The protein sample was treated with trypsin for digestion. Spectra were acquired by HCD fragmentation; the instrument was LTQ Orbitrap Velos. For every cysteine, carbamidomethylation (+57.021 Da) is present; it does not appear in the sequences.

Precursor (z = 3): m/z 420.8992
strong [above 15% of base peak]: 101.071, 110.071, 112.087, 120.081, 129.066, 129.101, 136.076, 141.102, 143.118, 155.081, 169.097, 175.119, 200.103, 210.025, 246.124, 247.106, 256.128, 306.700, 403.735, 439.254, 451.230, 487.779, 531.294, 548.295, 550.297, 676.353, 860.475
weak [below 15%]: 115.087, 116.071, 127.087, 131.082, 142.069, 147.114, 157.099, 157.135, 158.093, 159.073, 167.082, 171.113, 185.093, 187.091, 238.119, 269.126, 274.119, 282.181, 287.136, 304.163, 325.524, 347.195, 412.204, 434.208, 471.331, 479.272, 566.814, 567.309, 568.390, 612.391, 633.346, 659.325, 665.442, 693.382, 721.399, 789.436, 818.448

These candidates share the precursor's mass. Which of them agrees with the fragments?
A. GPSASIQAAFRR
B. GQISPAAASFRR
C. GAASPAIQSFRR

Answer: C
Matching the b and y ions to the spectrum gives 2 for A, 1 for B and 11 for C.

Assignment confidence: firm, 99%
Annotation: {"a2": 101.071, "immonium R-NH3": 112.087, "immonium F": 120.081, "b2": 129.066, "internal-PA-CO": 141.102, "internal-SP-CO": 157.099, "y1-NH3": 158.093, "internal-SP-H2O": 167.082, "internal-PA": 169.097, "y1": 175.119, "internal-SP": 185.093, "b3": 200.103, "internal-ASP-H2O": 238.119, "internal-ASP": 256.128, "b4-H2O": 269.126, "internal-PAI": 282.181, "b4": 287.136, "y5++": 347.195, "y6++": 403.735, "y7++": 439.254, "y8-NH3++": 479.272, "y8++": 487.779, "y9++": 531.294, "y4-NH3": 548.295, "b7-H2O": 550.297, "y10++": 566.814, "y5-NH3": 676.353, "y5": 693.382, "y6-NH3": 789.436, "y7-NH3": 860.475}